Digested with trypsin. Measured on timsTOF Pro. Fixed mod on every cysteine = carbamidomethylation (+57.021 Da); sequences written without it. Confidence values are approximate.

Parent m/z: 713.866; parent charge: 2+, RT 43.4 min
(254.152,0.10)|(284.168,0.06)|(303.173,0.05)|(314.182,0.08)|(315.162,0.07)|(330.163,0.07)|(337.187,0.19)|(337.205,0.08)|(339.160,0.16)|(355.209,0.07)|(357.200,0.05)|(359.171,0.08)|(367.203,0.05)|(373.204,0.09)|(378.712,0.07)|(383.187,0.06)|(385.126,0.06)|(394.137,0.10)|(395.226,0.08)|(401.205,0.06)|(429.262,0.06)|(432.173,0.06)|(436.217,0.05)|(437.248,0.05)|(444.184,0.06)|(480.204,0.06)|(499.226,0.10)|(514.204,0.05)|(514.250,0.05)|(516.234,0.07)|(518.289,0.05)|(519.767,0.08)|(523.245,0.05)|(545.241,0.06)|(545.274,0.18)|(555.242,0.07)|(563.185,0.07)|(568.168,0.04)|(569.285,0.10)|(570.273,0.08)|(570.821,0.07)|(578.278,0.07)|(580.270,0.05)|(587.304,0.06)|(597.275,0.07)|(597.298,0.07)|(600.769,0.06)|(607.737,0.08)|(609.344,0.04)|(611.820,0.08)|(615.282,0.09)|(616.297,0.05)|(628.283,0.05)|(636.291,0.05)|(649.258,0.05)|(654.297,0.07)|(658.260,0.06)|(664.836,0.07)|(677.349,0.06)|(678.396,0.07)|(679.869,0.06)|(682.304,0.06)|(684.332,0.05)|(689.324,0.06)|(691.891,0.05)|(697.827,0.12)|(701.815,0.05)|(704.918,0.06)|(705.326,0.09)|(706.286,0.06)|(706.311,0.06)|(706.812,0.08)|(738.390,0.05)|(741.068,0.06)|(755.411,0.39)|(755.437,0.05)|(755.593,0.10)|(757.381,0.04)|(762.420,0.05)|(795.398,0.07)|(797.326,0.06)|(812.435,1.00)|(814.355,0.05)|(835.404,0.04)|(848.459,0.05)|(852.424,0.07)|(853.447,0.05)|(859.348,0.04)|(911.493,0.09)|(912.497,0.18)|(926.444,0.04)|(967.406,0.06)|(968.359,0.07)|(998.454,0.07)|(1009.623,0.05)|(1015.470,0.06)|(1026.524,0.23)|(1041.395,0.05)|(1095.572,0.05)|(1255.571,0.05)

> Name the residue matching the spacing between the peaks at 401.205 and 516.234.
Between the peaks lies a gap of 115.029, matching aspartate (D), for which the residue mass is 115.027.

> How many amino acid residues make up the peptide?
13 residues.

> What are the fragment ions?
y2 = 303.173 | y4 = 545.274 | y6 = 755.411 | y7 = 812.435 | y8 = 911.493 | y9 = 1026.524 | b4 = 401.205 | b5 = 516.234 | b6 = 615.282 | y6-NH3 = 738.390 | y7-NH3 = 795.398 | y11-H2O^2+ = 611.820 | b4-H2O = 383.187 | b6-H2O = 597.298 | b7-H2O = 654.297 | a4 = 373.204 | int. TLD = 330.163

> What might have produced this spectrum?
1) EGTLDVGPLNQQR (firm, 99%)

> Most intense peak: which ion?
Ion y7 is the peak at m/z 812.435: the last 7 residues (GPLNQQR), charge 1+.

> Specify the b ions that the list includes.
b4, b5 and b6.

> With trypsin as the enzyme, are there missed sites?
No site was missed.

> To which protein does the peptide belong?
Complement C3-like (LOC116058019, A0A8C9YVH1, Sander lucioperca), residues 1557 to 1569.